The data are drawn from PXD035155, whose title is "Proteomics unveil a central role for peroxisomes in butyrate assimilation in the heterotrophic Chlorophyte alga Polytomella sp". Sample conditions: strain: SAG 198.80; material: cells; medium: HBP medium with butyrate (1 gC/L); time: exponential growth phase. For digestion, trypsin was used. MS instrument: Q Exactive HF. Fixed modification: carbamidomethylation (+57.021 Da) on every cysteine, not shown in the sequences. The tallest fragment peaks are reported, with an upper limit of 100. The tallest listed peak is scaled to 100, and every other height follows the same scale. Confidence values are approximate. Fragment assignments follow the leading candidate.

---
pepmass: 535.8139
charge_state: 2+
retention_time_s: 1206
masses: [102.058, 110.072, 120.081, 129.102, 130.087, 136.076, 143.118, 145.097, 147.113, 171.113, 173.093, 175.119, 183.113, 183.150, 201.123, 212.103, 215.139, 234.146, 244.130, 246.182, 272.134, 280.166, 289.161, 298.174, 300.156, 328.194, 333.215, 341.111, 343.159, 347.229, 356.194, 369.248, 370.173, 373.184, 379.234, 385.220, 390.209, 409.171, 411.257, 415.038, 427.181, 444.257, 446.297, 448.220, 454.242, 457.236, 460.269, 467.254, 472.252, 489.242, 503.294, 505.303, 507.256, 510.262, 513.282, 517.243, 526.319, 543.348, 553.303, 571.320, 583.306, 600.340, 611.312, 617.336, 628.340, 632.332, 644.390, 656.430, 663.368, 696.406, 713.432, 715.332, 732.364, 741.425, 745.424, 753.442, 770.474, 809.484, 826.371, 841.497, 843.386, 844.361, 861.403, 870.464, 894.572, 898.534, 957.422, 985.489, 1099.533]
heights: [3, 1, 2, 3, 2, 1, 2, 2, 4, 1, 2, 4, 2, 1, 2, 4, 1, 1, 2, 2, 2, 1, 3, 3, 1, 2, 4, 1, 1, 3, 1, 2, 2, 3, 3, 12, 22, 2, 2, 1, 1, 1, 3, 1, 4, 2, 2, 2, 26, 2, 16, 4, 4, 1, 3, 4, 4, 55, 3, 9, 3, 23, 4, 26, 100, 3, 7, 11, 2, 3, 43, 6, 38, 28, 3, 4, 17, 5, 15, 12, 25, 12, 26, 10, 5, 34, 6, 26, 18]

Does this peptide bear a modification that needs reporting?
Nope.

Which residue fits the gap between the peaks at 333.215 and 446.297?
The two peaks differ by 113.082; this matches leucine or isoleucine (L/I), residue mass 113.084.

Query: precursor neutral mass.
1069.613 Da, from (m/z − 1.00728) × 2.

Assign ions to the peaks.
147.11 [y1 +K], 246.18 [y2 +V], 333.22 [y3 +S], 446.30 [y4 +L], 543.35 [y5 +P], 656.43 [y6 +L], 770.47 [y7 +N], 898.53 [y9 +GA], 173.09 [b2 +AT], 129.10 [y1-H2O], 130.09 [y1-NH3], 526.32 [y5-NH3], 753.44 [y7-NH3], 212.10 [b3-H2O], 510.26 [b6-H2O], 145.10 [a2]

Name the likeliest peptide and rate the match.
ATGANLPLSVK
Match probability: 0.99